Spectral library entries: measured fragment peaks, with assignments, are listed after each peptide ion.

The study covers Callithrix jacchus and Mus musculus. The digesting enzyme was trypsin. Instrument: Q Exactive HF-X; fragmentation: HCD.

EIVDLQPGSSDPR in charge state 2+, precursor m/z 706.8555
100.499=2%
101.071=2% <imm. Q>
102.055=2% <a1>
174.466=2%
175.119=5% <y1>
185.164=3% <internal IV-CO>
197.129=3%
201.124=4% <internal DL-CO>
213.160=2% <internal IV>
214.417=11%
215.103=9% <internal VD>
215.138=26% <a2>
229.119=5% <internal DL>
233.181=2%
242.150=6% <internal LQ>
243.133=18% <b2>
246.155=2%
258.108=3%
272.140=2%
272.171=100% <y2>
296.196=2%
304.194=7%
324.192=5% <b3-H2O>
327.202=2%
328.187=6% <internal IVD>
342.203=3% <b3>
353.143=2%
357.174=3% <internal DLQ>
367.547=2%
393.214=3%
439.220=13% <b4-H2O>
444.171=3% <internal PGSSD>
456.247=4% <internal VDLQ>
457.226=13% <b4>
471.247=5%
532.684=2%
552.291=2%
570.308=3% <b5>
715.336=47% <y7>
825.385=2% <y8-H2O>
826.358=3% <y8-NH3>
843.390=9% <y8>
956.479=4% <y9>
1032.230=2%
1071.498=8% <y10>
1126.690=2%
1170.572=4% <y11>
Posterior probability: 0.99

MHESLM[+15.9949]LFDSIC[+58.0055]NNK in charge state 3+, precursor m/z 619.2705
129.102=76% <y1-H2O>
130.065=12%
130.086=21% <y1-NH3>
136.076=32%
143.118=19%
147.113=26% <y1>
157.133=35%
159.077=16%
159.092=15%
173.128=23%
175.119=44%
183.149=18%
185.128=17%
187.107=19%
199.180=23%
201.087=11%
201.123=100%
214.046=11%
215.102=23%
215.138=29%
217.098=17%
226.118=11%
227.174=30%
229.118=55%
233.165=15%
243.134=16%
244.129=13% <y2-NH3>
261.089=15%
261.155=22% <y2>
267.148=53%
272.172=21%
278.152=11%
284.161=18%
295.144=12%
300.154=32%
302.171=11%
304.211=14%
371.192=14%
536.212=21% <y4>
549.277=12%
561.300=18%
580.252=14% <b5-H2O>
585.276=12%
596.349=43%
598.263=30% <b5>
644.369=19%
647.332=17%
649.297=11% <y5>
662.308=44%
736.330=14% <y6>
745.299=42% <b6>
775.387=18%
782.389=33%
803.423=11%
823.363=11%
826.374=18%
851.350=48% <y7>
858.386=18% <b7>
897.514=20%
920.418=10%
976.468=28%
994.507=13%
1003.498=17%
1075.530=13%
Posterior probability: 0.98

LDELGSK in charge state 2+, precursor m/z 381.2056
60.024=1%
60.045=6% <imm. S>
65.447=1%
69.504=1%
72.081=3%
84.081=4% <imm. K-NH3>
86.092=1%
86.097=100% <imm. L/I>
89.682=1%
98.652=1%
102.055=3% <imm. E>
105.882=2%
122.082=2%
129.102=6% <y1-H2O>
130.086=3% <y1-NH3>
135.382=2%
144.062=11%
147.076=2%
147.113=6% <y1>
148.107=1%
157.134=2%
160.060=3%
183.112=8%
201.123=9% <a2>
215.665=6%
216.564=2%
217.083=2% <internal DE-CO>
229.118=8% <b2>
234.145=5% <y2>
245.078=2% <internal DE>
291.164=10% <y3>
304.199=4%
310.175=3%
358.158=2% <b3>
401.274=2%
404.250=7% <y4>
515.284=3% <y5-H2O>
533.292=5% <y5>
648.317=9% <y6>
Posterior probability: 0.99

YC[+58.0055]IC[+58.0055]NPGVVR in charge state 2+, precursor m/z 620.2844
86.097=100% <imm. L/I>
101.071=5%
102.055=12%
110.071=13%
120.081=11%
124.039=5%
129.066=7%
129.102=19%
134.027=12%
136.075=71% <imm. Y>
141.066=22%
147.077=6%
147.113=8%
157.133=8%
159.076=51%
159.091=5%
175.118=38% <y1>
185.091=6%
185.128=11%
187.071=57%
199.180=14%
207.111=5%
213.087=8%
223.108=6%
227.175=6%
228.133=6%
230.113=6%
233.094=5%
247.110=15% <internal C[+58.0055]I-CO>
256.129=7%
258.108=8%
271.175=5%
274.187=10% <y2>
275.106=9% <internal C[+58.0055]I>
284.087=7%
288.202=7%
297.090=67% <a2>
302.097=37%
304.210=15%
325.084=42% <b2>
328.114=7%
345.140=7%
346.179=6%
355.125=6%
373.135=10%
399.153=5%
451.267=13%
522.303=24%
527.330=37% <y5>
635.385=22%
641.367=18% <y6>
674.334=6%
681.439=11%
749.356=6%
796.400=51%
802.385=49% <y7>
867.440=39%
868.432=11%
915.467=40% <y8>
938.465=15%
1015.524=7%
1053.504=17%
1054.490=11%
1076.480=9% <y9>
Posterior probability: 0.90